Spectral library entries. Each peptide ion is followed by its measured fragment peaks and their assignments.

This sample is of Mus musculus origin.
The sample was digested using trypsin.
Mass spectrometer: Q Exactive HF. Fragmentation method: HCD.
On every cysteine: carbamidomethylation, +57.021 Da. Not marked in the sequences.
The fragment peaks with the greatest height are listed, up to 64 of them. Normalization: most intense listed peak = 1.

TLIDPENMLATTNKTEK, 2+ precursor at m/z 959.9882
#1 120.081 ... 0.117
#2 129.101 ... 0.221 y1-18
#3 131.665 ... 0.048
#4 136.076 ... 0.270
#5 147.112 ... 0.109 y1
#6 175.118 ... 0.246
#7 187.144 ... 1.000 a2
#8 215.139 ... 0.605 b2
#9 258.143 ... 0.077 y2-18
#10 304.947 ... 0.083
#11 304.984 ... 0.204
#12 327.168 ... 0.079
#13 372.610 ... 0.046
#14 472.180 ... 0.078 internal-PENM
#15 637.259 ... 0.067
#16 716.387 ... 0.050
#17 720.372 ... 0.069 y6
#18 725.467 ... 0.049
#19 738.864 ... 0.086 y13^2
#20 777.396 ... 0.063
#21 821.430 ... 0.122 y7
#22 892.464 ... 0.272 y8
#23 1005.550 ... 0.103 y9
#24 1029.467 ... 0.054
#25 1030.474 ... 0.062
#26 1136.587 ... 0.062 y10
#27 1250.634 ... 0.075 y11
#28 1476.714 ... 0.332 y13
#29 1929.736 ... 0.057
Confidence: very high, 99%